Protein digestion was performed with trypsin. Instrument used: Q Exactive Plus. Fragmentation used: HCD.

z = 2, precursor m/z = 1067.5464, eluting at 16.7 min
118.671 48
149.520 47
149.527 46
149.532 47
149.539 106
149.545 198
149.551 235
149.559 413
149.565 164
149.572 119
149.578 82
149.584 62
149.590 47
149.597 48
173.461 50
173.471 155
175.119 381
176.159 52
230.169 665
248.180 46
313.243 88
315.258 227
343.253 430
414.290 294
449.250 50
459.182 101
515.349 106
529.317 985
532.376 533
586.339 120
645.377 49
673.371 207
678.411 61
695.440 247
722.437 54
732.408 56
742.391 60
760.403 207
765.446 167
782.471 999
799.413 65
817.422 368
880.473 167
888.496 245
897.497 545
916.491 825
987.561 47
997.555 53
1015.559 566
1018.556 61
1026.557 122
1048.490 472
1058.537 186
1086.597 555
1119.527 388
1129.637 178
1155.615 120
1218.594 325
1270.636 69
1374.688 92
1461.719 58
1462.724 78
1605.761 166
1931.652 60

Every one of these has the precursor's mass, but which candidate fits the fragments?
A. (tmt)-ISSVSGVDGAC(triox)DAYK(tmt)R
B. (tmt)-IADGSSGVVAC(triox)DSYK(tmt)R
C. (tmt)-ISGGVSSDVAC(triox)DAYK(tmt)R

It's B: (tmt)-IADGSSGVVAC(triox)DSYK(tmt)R.

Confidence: 90%
Interpreted peaks: 175.119 y1 +R; 532.376 y2 +K(tmt); 695.440 y3 +Y; 782.471 y4 +S; 897.497 y5 +D; 1048.490 y6 +C(triox); 1119.527 y7 +A; 1218.594 y8 +V; 1374.688 y10 +GV; 1461.719 y11 +S; 1605.761 y13 +GS; 343.253 b1 +(tmt)-I; 414.290 b2 +A; 529.317 b3 +D; 586.339 b4 +G; 673.371 b5 +S; 760.403 b6 +S; 817.422 b7 +G; 916.491 b8 +V; 1015.559 b9 +V; 1086.597 b10 +A; 515.349 y2-NH3; 678.411 y3-NH3; 765.446 y4-NH3; 880.473 y5-NH3; 742.391 b6-H2O; 799.413 b7-H2O; 997.555 b9-H2O; 315.258 a1; 645.377 a5; 732.408 a6; 888.496 a8; 987.561 a9; 1058.537 parent-H2O(2+); 230.169 cleaved tag; 1462.724 y11 M+1